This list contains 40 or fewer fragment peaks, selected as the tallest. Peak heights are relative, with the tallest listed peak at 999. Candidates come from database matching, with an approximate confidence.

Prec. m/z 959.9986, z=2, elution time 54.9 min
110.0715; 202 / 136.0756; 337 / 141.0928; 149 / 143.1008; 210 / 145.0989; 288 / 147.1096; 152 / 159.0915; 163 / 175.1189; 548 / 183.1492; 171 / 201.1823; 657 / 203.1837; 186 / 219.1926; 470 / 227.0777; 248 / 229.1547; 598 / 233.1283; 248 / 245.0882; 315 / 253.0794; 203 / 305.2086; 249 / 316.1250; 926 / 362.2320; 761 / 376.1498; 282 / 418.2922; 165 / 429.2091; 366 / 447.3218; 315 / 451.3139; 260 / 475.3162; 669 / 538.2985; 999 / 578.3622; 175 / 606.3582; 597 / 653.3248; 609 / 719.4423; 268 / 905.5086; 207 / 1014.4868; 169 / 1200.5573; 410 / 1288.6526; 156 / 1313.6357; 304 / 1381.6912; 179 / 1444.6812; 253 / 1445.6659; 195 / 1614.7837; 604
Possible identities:
1) [iTRAQ8plex]-GLMLGEFVDDYTVR - 0.99
Modified residues: an iTRAQ 8-plex tag on the N-terminus
Theoretical neutral mass: 1917.9813 Da
Share of listed intensity explained: 48%
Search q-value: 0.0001
Source protein: 26S proteasome non-ATPase regulatory subunit 14 (C7M84_023808, A0A3R7NBY5)
Protein positions: 56-69
Taxon: Penaeus vannamei
Cleavage: one end was not made by the enzyme
Assigned peaks: y(1) (175.1189) | y(4) (538.2985) | y(5) (653.3248) | y(8) (1014.4868) | y(10) (1200.5573) | y(11) (1313.6357) | y(12) (1444.6812) | b(1) (362.2320) | b(2) (475.3162) | b(3) (606.3582) | b(4) (719.4423) | b(6) (905.5086) | b(10) (1381.6912) | a(2) (447.3218) | a(3) (578.3622) | immonium Y (136.0756)

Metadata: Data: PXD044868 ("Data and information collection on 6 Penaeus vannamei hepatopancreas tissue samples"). Sample from Penaeus vannamei. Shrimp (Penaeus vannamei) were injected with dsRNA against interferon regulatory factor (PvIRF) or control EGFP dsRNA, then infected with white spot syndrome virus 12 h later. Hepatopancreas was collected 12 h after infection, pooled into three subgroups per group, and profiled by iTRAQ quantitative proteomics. Conditions of this sample: material: hepatopancreas; treatment: white spot syndrome virus infection; time: 12 h post infection. Enzymatic digestion was performed using trypsin. Instrument: Q Exactive HF.